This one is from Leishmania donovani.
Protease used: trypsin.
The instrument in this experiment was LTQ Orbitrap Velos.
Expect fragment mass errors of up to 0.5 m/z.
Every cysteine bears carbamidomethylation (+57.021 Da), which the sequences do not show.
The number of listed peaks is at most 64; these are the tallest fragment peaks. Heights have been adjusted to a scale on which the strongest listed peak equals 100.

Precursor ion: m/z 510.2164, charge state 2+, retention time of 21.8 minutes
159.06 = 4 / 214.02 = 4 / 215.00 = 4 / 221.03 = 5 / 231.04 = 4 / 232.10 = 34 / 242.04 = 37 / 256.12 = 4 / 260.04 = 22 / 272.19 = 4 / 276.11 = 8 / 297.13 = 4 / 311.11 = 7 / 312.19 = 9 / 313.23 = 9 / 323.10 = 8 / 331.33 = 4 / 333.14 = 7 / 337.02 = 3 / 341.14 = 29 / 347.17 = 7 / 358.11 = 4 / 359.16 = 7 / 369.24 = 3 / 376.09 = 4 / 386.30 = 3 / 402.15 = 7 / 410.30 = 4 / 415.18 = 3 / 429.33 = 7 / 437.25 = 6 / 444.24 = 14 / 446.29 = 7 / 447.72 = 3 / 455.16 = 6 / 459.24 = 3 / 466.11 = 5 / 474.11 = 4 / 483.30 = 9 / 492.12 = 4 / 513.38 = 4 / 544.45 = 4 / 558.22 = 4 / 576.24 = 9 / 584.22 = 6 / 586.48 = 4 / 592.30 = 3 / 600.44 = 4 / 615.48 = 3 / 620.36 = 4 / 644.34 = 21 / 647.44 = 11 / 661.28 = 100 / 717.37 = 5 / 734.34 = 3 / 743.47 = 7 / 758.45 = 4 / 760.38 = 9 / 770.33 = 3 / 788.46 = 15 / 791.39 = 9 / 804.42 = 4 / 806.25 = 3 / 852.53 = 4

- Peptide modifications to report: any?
  Negative.

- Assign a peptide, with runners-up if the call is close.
  DGSVCGPDGR (prob. 99%)

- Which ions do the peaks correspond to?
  [(661.28, "y6"), (242.04, "b3-H2O"), (232.10, "a3 or y2"), (341.14, "b4-H2O"), (260.04, "b3"), (644.34, "y6-NH3"), (788.46, "b8"), (444.24, "y4"), (760.38, "y7"), (483.30, "y5-H2O"), (576.24, "b6"), (359.16, "b4"), (347.17, "y3"), (558.22, "b6-H2O"), (770.33, "b8-H2O")]

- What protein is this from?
  Cleft lip and palate transmembrane protein 1 (CLPTM1) family protein (CGC20_2520, A0A504XWY6), residues 1870 to 1879 (shared; other genes: 2).